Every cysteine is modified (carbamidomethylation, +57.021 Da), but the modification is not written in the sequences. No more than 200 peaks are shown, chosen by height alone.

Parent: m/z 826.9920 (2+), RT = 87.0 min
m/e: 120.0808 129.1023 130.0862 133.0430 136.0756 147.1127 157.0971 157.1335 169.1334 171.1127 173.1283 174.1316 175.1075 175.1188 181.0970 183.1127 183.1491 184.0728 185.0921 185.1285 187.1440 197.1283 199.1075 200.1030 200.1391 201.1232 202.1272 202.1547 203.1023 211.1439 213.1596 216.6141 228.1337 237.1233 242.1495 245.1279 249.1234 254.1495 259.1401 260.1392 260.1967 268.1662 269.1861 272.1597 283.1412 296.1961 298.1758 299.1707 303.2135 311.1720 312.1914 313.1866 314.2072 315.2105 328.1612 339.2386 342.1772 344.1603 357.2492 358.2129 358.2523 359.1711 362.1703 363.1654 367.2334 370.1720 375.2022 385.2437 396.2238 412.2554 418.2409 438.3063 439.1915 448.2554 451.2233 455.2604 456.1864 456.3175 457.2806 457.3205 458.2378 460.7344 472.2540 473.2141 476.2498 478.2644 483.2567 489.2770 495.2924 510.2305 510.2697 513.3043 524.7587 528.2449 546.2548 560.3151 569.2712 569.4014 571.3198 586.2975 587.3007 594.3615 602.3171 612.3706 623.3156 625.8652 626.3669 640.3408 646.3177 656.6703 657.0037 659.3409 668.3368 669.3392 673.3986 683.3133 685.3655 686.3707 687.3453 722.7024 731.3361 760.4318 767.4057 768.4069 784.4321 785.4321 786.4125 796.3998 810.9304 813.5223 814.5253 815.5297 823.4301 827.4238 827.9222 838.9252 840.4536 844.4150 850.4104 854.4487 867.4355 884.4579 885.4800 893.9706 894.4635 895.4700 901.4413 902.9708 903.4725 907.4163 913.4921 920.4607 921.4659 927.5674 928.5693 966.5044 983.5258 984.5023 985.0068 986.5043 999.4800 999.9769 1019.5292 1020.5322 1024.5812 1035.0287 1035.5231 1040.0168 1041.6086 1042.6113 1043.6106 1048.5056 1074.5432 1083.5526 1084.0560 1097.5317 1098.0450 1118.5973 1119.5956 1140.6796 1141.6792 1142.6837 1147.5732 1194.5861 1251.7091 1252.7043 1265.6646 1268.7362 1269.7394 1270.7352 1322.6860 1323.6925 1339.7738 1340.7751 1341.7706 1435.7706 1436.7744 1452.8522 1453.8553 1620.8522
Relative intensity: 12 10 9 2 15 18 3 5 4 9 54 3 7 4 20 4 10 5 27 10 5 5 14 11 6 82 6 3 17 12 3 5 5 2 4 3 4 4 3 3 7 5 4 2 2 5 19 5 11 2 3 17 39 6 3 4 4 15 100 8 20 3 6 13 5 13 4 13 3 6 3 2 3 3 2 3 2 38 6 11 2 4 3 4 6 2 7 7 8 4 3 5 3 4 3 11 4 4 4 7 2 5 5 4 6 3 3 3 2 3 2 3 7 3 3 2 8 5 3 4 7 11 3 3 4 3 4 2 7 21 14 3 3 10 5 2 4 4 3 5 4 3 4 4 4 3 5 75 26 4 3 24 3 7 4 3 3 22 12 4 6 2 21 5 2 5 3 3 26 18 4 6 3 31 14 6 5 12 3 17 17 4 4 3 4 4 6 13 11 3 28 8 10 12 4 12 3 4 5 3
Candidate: TVLAQVNNPFIVPLK (near certain, 99%)
PTMs: none
Theoretical neutral mass: 1651.9661 Da
Protein match: non-specific serine/threonine protein kinase (A0A0F7SPJ3)
Location: 290-304
Organism: Phaffia rhodozyma
Measured neutral mass: 1651.969 Da
Residues the ladder does not order: T1-V2, P9-F10
Assigned peaks:
| m/z | ion |
|---|---|
| 147.1127 | y1 |
| 260.1967 | y2 |
| 357.2492 | y3 |
| 456.3175 | y4 |
| 569.4014 | y5 |
| 813.5223 | y7 |
| 927.5674 | y8 |
| 1041.6086 | y9 |
| 1140.6796 | y10 |
| 1268.7362 | y11 |
| 1339.7738 | y12 |
| 1452.8522 | y13 |
| 201.1232 | b2 |
| 314.2072 | b3 |
| 385.2437 | b4 |
| 513.3043 | b5 |
| 612.3706 | b6 |
| 840.4536 | b8 |
| 129.1023 | y1-H2O |
| 130.0862 | y1-NH3 |
| 339.2386 | y3-H2O |
| 438.3063 | y4-H2O |
| 1024.5812 | y9-NH3 |
| 1251.7091 | y11-NH3 |
| 183.1127 | b2-H2O |
| 296.1961 | b3-H2O |
| 367.2334 | b4-H2O |
| 495.2924 | b5-H2O |
| 594.3615 | b6-H2O |
| 823.4301 | b8-NH3 |
| 173.1283 | a2 |
| 299.1707 | internal AQV |
| 313.1866 | internal LAQ |
| 328.1612 | internal VNN |
| 342.1772 | internal QVN |
| 358.2129 | internal PFI |
| 359.1711 | internal NPF |
| 412.2554 | internal VLAQ |
| 457.2806 | internal PFIV |
| 472.2540 | internal NPFI |
| 473.2141 | internal NNPF |
| 120.0808 | Imm-F |
| 174.1316 | a2 isotope |
| 202.1272 | b2 isotope |
| 315.2105 | b3 isotope |
| 358.2523 | y3 isotope |
| 457.3205 | y4 isotope |
| 814.5253 | y7 isotope |
| 815.5297 | y7 2nd isotope |
| 928.5693 | y8 isotope |
| 1042.6113 | y9 isotope |
| 1043.6106 | y9 2nd isotope |
| 1141.6792 | y10 isotope |
| 1142.6837 | y10 2nd isotope |
| 1252.7043 | y11-NH3 isotope |
| 1269.7394 | y11 isotope |
| 1270.7352 | y11 2nd isotope |
| 1340.7751 | y12 isotope |
| 1341.7706 | y12 2nd isotope |
| 1453.8553 | y13 isotope |

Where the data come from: Organism of origin: Phaffia rhodozyma. The protease used was trypsin. Tandem mass spectra were obtained on Q Exactive HF-X by means of HCD fragmentation.